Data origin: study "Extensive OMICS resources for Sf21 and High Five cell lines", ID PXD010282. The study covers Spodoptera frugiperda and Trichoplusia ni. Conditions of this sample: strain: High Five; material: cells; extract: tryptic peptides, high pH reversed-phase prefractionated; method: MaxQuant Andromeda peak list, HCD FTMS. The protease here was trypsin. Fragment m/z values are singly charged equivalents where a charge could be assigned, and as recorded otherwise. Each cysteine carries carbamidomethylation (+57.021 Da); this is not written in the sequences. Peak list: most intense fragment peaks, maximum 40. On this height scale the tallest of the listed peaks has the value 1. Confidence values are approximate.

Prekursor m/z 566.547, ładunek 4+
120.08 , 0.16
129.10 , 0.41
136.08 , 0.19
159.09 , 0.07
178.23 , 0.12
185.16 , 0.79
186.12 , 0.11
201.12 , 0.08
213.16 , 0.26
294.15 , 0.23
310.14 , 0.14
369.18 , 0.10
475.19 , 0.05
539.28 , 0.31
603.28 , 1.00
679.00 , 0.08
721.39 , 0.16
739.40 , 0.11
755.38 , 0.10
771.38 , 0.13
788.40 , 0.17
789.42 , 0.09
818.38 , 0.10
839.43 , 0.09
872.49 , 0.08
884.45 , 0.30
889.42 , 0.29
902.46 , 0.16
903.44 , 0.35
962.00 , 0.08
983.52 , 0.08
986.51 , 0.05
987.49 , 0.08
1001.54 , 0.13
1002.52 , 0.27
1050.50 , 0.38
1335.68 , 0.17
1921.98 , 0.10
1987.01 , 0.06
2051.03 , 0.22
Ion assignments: 603.28 -> y5, 185.16 -> a2, 129.10 -> y1-18, 1050.50 -> y9, 903.44 -> y8, 539.28 -> y5-64, 213.16 -> b2, 294.15 -> y2, 2051.03 -> y18, 136.08 -> Y immonium, 788.40 -> y7, 120.08 -> F immonium, 310.14 -> internal-PPD, 771.38 -> y7-17, 186.12 -> internal-GK, 1921.98 -> y17, 839.43 -> y8-64, 1987.01 -> y18-64
Best hit: LVEN[Deamidated]GIKPVYVFDGKPPDM[Oxidation]K
Estimated confidence: 0.65
Other possibilities: none of these, 0.35
Precursor neutral mass: 2262.159 Da